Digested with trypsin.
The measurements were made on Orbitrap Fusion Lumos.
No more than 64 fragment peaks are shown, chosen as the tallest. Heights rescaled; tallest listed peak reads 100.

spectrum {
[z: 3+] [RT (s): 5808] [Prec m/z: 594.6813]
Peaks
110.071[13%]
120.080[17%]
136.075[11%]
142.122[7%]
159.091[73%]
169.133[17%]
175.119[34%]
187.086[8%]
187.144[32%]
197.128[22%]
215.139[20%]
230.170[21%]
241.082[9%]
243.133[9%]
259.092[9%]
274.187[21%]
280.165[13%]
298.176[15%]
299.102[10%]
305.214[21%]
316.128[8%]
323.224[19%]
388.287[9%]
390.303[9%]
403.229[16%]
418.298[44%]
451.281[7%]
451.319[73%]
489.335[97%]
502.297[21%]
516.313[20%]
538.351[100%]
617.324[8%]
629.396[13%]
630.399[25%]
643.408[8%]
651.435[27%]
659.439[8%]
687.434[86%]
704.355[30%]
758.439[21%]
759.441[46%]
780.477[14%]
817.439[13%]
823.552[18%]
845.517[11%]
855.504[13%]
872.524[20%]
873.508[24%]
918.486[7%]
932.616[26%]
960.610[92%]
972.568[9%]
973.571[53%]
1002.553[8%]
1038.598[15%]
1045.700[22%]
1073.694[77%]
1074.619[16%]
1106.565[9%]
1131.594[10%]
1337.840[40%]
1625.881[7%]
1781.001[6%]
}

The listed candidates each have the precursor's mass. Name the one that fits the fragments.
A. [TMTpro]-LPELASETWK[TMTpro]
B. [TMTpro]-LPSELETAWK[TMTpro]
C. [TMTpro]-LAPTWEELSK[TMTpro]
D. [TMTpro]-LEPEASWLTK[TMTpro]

Answer: C
b and y ions matched: 2 for A, 4 for B, 10 for C and 2 for D.

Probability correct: 99%
Peak assignments: imm(W) at 159.091; tag ion at 305.214; a1+ at 390.303; b1+ at 418.298; y1+ at 451.319; b2+ at 489.335; y2+ at 538.351; y3+ at 651.435; a4+ at 659.439; b4+ at 687.434; y4+ at 780.477; a5+ at 845.517; b5-H2O+ at 855.504; b5+ at 873.508; b6+ at 1002.553; b7+ at 1131.594